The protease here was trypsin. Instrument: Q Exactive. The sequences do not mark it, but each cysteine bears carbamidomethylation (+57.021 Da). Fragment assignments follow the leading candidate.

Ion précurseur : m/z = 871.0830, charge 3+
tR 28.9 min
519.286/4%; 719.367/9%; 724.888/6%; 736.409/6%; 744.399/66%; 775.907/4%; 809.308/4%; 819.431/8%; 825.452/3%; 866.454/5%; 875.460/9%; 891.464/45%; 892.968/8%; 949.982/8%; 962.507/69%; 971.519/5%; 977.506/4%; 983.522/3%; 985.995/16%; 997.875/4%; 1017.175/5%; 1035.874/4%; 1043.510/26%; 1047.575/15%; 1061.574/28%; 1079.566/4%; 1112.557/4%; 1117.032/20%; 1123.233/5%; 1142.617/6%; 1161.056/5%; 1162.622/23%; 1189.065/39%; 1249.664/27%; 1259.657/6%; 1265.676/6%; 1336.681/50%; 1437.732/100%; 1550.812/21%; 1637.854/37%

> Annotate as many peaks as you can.
* 519.286 = y4
* 719.367 = y13²⁺
* 744.399 = y6
* 775.907 = y14²⁺
* 809.308 = b8-H2O
* 819.431 = y15²⁺
* 891.464 = y7
* 892.968 = y16²⁺
* 962.507 = y8
* 985.995 = y18²⁺
* 1043.510 = y19²⁺
* 1061.574 = y9
* 1117.032 = y20²⁺
* 1162.622 = y10
* 1189.065 = y22²⁺
* 1249.664 = y11
* 1336.681 = y12
* 1437.732 = y13
* 1550.812 = y14
* 1637.854 = y15

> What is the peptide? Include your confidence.
SFGSFDADFSITSSTVAFPQSEKR
Confidence: 0.99

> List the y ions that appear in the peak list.
y4, y6, y7, y8, y9, y10, y11, y12, y13, y14, y15, y16, y18, y19, y20 and y22.

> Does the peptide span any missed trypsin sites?
Uncut after K23; total 1.

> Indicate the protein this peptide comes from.
Flocculation protein (DUF1296) (At3g07660, Q0WUY5), residues 386 to 409; the same sequence is also encoded elsewhere (other genes: 3).

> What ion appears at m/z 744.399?
The peak at m/z 744.399 is the ion y6, which here means the last 6 residues (PQSEKR), charge 1+.